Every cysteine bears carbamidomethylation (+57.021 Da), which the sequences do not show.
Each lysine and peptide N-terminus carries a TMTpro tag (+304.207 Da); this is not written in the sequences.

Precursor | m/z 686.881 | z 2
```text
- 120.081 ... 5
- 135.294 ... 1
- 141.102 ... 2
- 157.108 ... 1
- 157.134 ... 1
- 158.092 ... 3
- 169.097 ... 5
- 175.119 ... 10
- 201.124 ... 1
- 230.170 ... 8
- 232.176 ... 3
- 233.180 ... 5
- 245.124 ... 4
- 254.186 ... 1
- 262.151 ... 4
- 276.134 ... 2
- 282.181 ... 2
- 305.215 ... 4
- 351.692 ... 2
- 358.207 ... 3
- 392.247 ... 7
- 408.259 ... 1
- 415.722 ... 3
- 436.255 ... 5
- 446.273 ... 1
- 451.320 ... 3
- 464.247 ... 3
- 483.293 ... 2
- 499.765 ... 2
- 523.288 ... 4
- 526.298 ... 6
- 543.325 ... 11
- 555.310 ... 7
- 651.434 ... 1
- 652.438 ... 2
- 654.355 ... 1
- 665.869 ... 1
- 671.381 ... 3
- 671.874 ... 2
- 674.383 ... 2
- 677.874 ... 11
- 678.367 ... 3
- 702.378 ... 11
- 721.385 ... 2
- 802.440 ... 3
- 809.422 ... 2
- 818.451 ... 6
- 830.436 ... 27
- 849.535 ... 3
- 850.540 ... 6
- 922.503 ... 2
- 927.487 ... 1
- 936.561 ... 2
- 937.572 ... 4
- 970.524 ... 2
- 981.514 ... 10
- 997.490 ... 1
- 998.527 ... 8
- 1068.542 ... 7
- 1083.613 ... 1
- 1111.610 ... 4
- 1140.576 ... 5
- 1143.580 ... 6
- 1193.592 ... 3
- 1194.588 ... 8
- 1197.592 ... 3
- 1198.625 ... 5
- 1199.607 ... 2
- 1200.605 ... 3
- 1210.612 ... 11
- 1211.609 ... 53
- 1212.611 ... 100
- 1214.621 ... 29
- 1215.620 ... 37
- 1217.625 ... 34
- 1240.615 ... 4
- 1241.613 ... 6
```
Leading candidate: SYFQPAISR, probability 0.99
Elemental formula: C57[13C]7H98N14[15N]2O17 | Theoretical neutral mass: 1371.7471 Da | Share of listed intensity explained: 29% | Backbone bonds with an ion: 8 of 8 | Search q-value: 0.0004 | From protein: Proline dehydrogenase 1, mitochondrial (Prodh, Q9WU79) | Taxon: Mus musculus | Observed mass: 1371.747 Da | Order not fixed by the main ion series: none
Peak identities:
- 175.119: y1
- 262.151: y2
- 446.273: y4
- 543.325: y5
- 671.381: y6
- 818.451: y7
- 981.514: y8
- 392.247: b1
- 555.310: b2
- 702.378: b3
- 830.436: b4
- 927.487: b5
- 998.527: b6
- 1111.610: b7
- 157.108: y1-H2O
- 158.092: y1-NH3
- 245.124: y2-NH3
- 358.207: y3-NH3
- 526.298: y5-NH3
- 654.355: y6-NH3
- 674.383: a3
- 802.440: a4
- 1083.613: a7
- 677.874: prec-H2O²⁺
- 678.367: prec-NH3²⁺
- 282.181: internal PAI
- 120.081: imm. F
- 305.215: intact tag

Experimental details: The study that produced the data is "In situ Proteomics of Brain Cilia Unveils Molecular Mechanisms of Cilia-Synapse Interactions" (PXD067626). Source species: Mus musculus. Experimental condition: extract: streptavidin-enriched biotinylated proteins; fraction: fraction 9. The digest was prepared with trypsin. Which fragmentation method? HCD.